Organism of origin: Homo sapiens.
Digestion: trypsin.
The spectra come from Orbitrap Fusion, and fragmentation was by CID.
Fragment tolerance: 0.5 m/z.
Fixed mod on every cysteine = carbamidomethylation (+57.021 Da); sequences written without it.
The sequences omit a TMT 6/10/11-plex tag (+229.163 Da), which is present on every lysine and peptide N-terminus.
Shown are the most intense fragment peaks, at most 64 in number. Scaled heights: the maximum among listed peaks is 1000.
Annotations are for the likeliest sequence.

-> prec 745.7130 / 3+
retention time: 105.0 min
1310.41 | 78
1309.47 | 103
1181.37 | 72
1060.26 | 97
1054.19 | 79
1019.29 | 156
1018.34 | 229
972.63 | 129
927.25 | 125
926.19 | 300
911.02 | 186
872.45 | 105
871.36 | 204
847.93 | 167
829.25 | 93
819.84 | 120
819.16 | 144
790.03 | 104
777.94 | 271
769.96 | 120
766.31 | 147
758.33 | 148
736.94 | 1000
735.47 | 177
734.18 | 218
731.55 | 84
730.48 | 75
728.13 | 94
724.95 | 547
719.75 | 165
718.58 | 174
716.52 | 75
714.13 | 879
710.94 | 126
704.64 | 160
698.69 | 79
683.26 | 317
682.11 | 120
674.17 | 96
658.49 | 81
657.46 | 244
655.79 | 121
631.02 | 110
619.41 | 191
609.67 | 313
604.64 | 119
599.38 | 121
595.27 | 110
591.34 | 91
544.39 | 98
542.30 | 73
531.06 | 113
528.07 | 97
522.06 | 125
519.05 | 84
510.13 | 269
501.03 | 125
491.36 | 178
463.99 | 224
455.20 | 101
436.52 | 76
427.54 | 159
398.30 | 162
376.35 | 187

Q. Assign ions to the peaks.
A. {"376.35": "y1 +K", "491.36": "y2 +D", "619.41": "y3 +Q", "766.31": "y4 +M[+15.9949]", "463.99": "y5(2+) +C", "609.67": "y7(2+) +YQ", "683.26": "y8(2+) +M[+15.9949]", "790.03": "y10(2+) +TL", "544.39": "b3 +SNI", "657.46": "b4 +L", "436.52": "b6(2+) +TL", "510.13": "b7(2+) +M[+15.9949]", "591.34": "b8(2+) +Y", "735.47": "b10(2+) +QC", "501.03": "b7-18(2+)", "658.49": "b4+i"}

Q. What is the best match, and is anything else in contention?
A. SNILTLM[+15.9949]YQCM[+15.9949]QDK
P(correct): 0.99

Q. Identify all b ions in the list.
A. b3, b4, b6, b7, b8 and b10.

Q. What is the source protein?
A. Transportin-1 (TNPO1, Q92973), residues 674 to 687.

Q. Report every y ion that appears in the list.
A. y1, y2, y3, y4, y5, y7, y8 and y10.

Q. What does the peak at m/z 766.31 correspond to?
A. m/z 766.31: y4, the last 4 residues (MQDK), charge 1+.